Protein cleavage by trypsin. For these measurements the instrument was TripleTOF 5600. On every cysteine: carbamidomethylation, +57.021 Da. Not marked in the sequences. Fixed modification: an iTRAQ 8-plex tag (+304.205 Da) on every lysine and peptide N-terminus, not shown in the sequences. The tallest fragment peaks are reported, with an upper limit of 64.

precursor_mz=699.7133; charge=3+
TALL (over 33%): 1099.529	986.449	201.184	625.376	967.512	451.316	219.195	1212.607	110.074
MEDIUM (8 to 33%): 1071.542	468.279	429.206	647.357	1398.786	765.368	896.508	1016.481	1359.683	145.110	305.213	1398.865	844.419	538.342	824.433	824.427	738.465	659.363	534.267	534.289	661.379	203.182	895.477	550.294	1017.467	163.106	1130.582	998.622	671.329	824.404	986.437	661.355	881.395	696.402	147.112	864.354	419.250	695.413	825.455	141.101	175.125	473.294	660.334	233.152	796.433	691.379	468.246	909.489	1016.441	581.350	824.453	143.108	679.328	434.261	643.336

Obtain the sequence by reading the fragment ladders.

From precursor m/z 699.7133 and charge 3+, the neutral mass comes to 2096.118 Da.

y ladder (C-terminus first), start = water + proton (19.018):
y1 451.316: +432.298 = K(+304.21)
y2 538.342: +87.026 = S
y3 625.376: +87.034 = S
y4 738.465: +113.089 = L/I
y6 998.622: +260.157 = possibly F + L/I (order not shown)
Last y ion to whole peptide (MH+): 1098.50 = a gap, not read here

With a proton (1.007) as the starting point, the b ladder from the N-terminus reads:
b1 419.250: +418.243 = N with the terminal +304.21
b2 534.289: +115.039 = D
b3 671.329: +137.040 = H
b ion 986.449: +315.120 = possibly E + W (order not shown)
b ion 1099.529: +113.080 = L/I
b ion 1212.607: +113.078 = L/I
b ion 1359.683: +147.076 = F

The steps fix NDH[315.120 Da]LLFLSSK, where a mass stands for residues that they leave open. Any L could be I.

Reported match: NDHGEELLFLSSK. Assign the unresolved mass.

315.120: GEE, 315.107 by calculation
Peptide mass: 2096.136 Da (calculated).

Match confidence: high
Ion assignments: Imm-H 110.07, whole tag 305.21, b(1) 419.25, b(5)^2 429.21, y(5)-18^2 434.26, y(1) 451.32, b(2) 534.29, y(2) 538.34, y(3) 625.38, a(3) 643.34, b(3) 671.33, y(4) 738.47, b(6) 986.45, y(6) 998.62, a(7) 1071.54, b(7) 1099.53, b(8) 1212.61, b(9) 1359.68